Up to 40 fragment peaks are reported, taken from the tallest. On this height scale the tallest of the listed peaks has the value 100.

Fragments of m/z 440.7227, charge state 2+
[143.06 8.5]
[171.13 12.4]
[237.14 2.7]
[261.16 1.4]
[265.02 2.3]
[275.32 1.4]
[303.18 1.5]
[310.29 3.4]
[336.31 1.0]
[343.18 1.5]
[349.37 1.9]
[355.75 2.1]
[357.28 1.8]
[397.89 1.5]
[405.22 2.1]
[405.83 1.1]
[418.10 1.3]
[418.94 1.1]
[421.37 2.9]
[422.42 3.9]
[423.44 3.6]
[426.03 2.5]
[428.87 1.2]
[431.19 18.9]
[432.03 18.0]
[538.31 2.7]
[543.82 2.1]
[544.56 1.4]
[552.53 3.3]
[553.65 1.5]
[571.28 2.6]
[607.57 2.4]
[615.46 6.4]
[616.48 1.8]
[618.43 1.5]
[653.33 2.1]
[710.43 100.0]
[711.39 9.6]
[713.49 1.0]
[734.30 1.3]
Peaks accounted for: y2 (310.29), y4 (538.31), y5 (653.33), y6 (710.43), y6^2 (355.75), y7^2 (405.22), b2 (171.13), b4 (343.18), b6 (571.28), y3-18 (421.37), a2 (143.06), y6 13C (711.39)
Leading candidate: AVGDVEYK
Match confidence: very high
Mods: none | Elemental formula: C39H61N9O14 | Theoretical neutral mass: 879.4338 Da | Explained intensity: 63% | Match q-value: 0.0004 | Precursor neutral mass: 879.431 Da

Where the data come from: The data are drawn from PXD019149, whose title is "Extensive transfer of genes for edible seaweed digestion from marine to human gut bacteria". The sample is from Bacteroides thetaiotaomicron. The sample: strain: 3731. For digestion, trypsin was used. The spectra come from LTQ Orbitrap Classic, and fragmentation was by CID. Fragment tolerance: 0.5 m/z.